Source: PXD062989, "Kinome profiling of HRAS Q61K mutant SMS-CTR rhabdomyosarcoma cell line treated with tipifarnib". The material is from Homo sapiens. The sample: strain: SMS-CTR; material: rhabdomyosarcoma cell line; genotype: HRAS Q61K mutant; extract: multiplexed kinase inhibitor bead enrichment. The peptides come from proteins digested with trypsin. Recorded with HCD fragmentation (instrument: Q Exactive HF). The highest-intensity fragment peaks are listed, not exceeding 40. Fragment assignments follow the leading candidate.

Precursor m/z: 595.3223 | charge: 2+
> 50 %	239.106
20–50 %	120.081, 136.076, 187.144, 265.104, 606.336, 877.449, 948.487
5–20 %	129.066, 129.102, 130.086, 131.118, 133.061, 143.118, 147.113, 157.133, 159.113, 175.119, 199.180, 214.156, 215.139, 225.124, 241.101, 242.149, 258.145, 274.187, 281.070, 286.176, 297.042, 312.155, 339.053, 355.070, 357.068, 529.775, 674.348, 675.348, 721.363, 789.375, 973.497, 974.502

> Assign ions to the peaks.
175.119: y1 +R
274.187: y2 +V
606.336: y5 +GFQ
721.363: y6 +D
877.449: y8 +GV
948.487: y9 +A
242.149: b2 +LQ
529.775: y10-H2O²⁺
225.124: b2-NH3
214.156: a2
120.081: immonium F

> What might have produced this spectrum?
LQAGVDGFQVR (prob. 0.99)